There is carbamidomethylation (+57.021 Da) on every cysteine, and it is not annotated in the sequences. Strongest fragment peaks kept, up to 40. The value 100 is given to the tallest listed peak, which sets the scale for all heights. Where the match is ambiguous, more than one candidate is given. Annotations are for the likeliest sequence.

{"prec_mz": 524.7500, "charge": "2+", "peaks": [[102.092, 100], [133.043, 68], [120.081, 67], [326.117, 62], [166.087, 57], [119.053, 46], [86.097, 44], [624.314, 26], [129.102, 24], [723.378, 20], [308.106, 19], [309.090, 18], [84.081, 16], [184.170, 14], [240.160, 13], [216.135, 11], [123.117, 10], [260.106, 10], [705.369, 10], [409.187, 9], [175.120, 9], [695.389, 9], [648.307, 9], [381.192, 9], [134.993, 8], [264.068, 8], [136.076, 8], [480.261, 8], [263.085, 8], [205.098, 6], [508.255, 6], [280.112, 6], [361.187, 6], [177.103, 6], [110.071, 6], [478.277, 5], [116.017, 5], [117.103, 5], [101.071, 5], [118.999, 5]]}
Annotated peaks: [(166.087, "y(1) +F"), (326.117, "y(2) +C"), (216.135, "b(2) +SK"), (624.314, "b(6)"), (723.378, "b(7) +V"), (308.106, "y(2)-H2O"), (705.369, "b(7)-H2O"), (695.389, "a(7)"), (409.187, "int(GFGF)"), (84.081, "immonium K-NH3"), (120.081, "immonium F"), (133.043, "immonium C(cam)")]
Plausible peptides:
1. SKGFGFVCF | confident, 98%
Formula: C50H69N11O12S
Theoretical neutral mass: 1047.4848 Da
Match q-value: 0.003
Neutral mass: 1047.485 Da
Residues the ladder does not order: S1-K2, G3-F6

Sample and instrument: The study covers Chlamydomonas reinhardtii and Saccharomyces cerevisiae. Recorded for this sample: material: cell lysate; medium: full medium with 2% glucose; extract: GFP-Trap co-immunoprecipitation, on-bead tryptic digest. Digestion of the proteins employed trypsin. Source instrument: Q Exactive HF. Fragments with a clear isotope pattern were recalculated as singly charged ions.